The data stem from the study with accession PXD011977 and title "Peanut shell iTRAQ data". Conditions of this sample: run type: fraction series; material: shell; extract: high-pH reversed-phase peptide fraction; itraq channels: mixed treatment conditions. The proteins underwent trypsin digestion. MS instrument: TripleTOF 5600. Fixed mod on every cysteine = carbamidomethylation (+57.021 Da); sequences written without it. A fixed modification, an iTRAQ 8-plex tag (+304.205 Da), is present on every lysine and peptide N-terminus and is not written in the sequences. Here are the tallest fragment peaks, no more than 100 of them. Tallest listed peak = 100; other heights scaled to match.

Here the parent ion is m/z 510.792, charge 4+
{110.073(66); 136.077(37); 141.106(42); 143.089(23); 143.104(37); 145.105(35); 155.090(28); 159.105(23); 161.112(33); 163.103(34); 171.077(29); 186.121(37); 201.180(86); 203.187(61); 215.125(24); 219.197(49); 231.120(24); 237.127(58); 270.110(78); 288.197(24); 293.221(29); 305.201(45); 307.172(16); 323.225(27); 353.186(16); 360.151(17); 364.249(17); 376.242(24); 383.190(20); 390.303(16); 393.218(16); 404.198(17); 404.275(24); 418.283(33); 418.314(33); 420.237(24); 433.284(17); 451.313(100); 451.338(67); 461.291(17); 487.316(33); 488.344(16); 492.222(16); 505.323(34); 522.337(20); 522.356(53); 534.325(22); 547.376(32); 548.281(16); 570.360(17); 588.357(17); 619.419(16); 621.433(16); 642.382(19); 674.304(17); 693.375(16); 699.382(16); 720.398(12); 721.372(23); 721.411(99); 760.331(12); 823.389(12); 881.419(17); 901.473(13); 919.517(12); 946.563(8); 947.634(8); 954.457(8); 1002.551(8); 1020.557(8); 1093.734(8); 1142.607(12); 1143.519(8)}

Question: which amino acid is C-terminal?
That is lysine (K).

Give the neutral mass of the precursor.
It comes to 2039.139 Da, via (m/z − 1.00728) × 4.

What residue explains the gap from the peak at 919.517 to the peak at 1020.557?
The interval measures 101.040 and matches threonine (T), residue mass 101.048.

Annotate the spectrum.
{"451.31": "y1", "522.36": "y2", "621.43": "y3", "505.32": "b2", "721.41": "b4", "919.52": "b6", "1020.56": "b7", "487.32": "b2-H2O", "588.36": "b3-H2O", "1002.55": "b7-H2O", "390.30": "a1"}

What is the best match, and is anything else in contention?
{"LSTDPTTASQLVAK": "confident, 99%"}

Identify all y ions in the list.
y1, y2 and y3.

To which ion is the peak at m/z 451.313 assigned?
Assignment for m/z 451.313: y1, i.e. the last residue (K), charge 1+.

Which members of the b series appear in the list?
b2, b4, b6 and b7.